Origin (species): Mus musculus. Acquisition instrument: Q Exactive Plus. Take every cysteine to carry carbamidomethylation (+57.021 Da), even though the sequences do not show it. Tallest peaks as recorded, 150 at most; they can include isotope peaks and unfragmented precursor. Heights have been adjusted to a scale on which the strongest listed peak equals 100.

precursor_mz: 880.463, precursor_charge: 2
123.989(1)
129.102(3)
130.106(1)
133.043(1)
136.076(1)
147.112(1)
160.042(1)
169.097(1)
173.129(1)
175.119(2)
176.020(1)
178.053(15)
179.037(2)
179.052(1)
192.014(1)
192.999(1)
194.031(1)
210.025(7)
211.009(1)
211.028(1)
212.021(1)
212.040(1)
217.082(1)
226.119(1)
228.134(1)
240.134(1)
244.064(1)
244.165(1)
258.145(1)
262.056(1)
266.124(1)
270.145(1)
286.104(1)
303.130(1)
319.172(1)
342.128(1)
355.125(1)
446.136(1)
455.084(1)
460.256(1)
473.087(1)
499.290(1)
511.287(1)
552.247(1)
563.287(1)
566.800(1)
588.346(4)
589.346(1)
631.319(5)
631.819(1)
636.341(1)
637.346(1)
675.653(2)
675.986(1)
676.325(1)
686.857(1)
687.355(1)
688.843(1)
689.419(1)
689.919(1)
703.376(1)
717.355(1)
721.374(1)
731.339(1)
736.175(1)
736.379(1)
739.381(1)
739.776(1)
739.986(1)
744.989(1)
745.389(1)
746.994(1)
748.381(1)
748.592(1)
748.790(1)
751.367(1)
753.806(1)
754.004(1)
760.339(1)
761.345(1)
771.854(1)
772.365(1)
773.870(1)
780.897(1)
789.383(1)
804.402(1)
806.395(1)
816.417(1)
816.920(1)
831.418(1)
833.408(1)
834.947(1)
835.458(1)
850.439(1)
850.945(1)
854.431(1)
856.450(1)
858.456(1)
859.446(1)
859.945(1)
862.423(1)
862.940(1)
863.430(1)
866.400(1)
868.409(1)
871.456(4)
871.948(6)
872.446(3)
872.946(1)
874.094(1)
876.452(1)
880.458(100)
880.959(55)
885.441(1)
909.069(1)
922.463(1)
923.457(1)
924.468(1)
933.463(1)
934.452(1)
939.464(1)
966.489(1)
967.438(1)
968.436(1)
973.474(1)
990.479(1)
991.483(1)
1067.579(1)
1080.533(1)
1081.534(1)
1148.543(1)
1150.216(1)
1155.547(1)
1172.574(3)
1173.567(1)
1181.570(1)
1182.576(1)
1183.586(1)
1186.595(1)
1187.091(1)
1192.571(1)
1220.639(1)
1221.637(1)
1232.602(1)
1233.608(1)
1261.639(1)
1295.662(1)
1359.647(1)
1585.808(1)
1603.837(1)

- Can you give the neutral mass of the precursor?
  From (m/z − 1.00728) × 2 we get 1758.911 Da.

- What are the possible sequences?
  KAALDECLRDGVIGSR (99%)

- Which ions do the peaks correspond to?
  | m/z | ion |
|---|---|
| 133.043 | immonium C(cam) |
| 175.119 | y1 |
| 240.134 | internal-IGS-H2O |
| 258.145 | internal-IGS |
| 319.172 | y3 |
| 499.290 | b5 |
| 566.800 | y10(2+) |
| 588.346 | y6 |
| 589.346 | y6 M+1 |
| 631.319 | y11(2+) |
| 631.819 | y11(2+) M+1 |
| 688.843 | y12(2+) |
| 703.376 | y7 |
| 721.374 | b13(2+) |
| 736.379 | y13-H2O(2+) |
| 745.389 | y13(2+) |
| 780.897 | y14(2+) |
| 816.417 | y15(2+) |
| 816.920 | y15(2+) M+1 |
| 871.456 | precursor-H2O(2+) |
| 871.948 | precursor-NH3(2+) |
| 872.446 | precursor-NH3(2+) M+1 |
| 872.946 | precursor-NH3(2+) M+2 |
| 880.458 | precursor(2+) |
| 880.959 | precursor(2+) M+1 |
| 1155.547 | b10-NH3 |
| 1172.574 | b10 |
| 1173.567 | b10 M+1 |
| 1261.639 | y11 |
| 1359.647 | y12-NH3 |
| 1585.808 | b15 |

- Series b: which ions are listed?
  b5, b10, b13 and b15.

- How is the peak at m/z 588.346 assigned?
  m/z 588.346 is identified as y6, representing the last 6 residues (GVIGSR), charge 1+.